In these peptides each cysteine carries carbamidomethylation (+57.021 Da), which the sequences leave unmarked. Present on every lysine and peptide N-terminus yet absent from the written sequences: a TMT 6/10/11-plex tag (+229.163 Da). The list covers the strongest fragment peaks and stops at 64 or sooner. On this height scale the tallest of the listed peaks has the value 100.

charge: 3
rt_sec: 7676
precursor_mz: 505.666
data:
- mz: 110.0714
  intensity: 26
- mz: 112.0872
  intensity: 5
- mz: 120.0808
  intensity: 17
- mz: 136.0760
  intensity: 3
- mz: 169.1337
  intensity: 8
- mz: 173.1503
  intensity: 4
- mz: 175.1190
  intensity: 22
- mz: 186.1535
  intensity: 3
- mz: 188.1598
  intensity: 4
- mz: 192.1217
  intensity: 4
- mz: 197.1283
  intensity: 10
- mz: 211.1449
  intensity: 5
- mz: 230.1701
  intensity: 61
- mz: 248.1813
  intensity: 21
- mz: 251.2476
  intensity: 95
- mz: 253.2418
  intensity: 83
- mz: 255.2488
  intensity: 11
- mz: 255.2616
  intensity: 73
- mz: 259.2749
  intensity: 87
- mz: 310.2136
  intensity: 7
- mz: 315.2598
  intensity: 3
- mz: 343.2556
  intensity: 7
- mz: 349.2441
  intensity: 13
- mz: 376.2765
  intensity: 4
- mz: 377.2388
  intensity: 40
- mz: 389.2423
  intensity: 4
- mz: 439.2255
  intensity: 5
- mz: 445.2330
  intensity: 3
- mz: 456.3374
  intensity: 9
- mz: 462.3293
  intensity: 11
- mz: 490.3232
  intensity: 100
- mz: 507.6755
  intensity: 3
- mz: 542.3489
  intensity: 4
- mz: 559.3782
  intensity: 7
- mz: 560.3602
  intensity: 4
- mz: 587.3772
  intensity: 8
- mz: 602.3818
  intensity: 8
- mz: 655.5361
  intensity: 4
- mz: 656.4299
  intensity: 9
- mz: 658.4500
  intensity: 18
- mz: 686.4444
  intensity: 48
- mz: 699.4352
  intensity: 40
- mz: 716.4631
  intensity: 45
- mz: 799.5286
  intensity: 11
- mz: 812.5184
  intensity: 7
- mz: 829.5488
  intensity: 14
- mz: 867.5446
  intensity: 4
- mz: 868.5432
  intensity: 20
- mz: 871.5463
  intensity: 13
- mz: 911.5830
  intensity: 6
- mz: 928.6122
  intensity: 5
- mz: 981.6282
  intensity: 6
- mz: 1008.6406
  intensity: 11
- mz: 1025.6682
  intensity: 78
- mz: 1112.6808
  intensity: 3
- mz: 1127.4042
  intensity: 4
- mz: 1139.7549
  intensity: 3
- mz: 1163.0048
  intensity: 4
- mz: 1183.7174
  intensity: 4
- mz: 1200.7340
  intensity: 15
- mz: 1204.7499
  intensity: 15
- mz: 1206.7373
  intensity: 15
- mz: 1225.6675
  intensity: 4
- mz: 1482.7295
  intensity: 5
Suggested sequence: FLPVLPSKR
How sure: 99%
Modifications: only the fixed ones; Calculated mass: 1513.9750 Da; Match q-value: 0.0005; Species: Mytilus galloprovincialis; Observed mass: 1513.976 Da
Peak annotations:
* 112.0872 = R-NH3 immonium
* 120.0808 = F immonium
* 169.1337 = PV-CO internal
* 175.1190 = y1
* 197.1283 = PV internal
* 211.1449 = LP internal
* 230.1701 = intact tag
* 310.2136 = LPV internal
* 349.2441 = a1
* 377.2388 = b1
* 462.3293 = a2
* 490.3232 = b2
* 542.3489 = PSK internal
* 559.3782 = a3
* 587.3772 = b3
* 602.3818 = y3-NH3
* 658.4500 = a4
* 686.4444 = b4
* 699.4352 = y4-NH3
* 716.4631 = y4
* 799.5286 = b5
* 812.5184 = y5-NH3
* 829.5488 = y5
* 911.5830 = y6-NH3
* 928.6122 = y6
* 1008.6406 = y7-NH3
* 1025.6682 = y7

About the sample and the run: Sample: Mytilus galloprovincialis. Peptides were produced with trypsin as the protease. The mass spectrometer was LTQ Orbitrap Elite.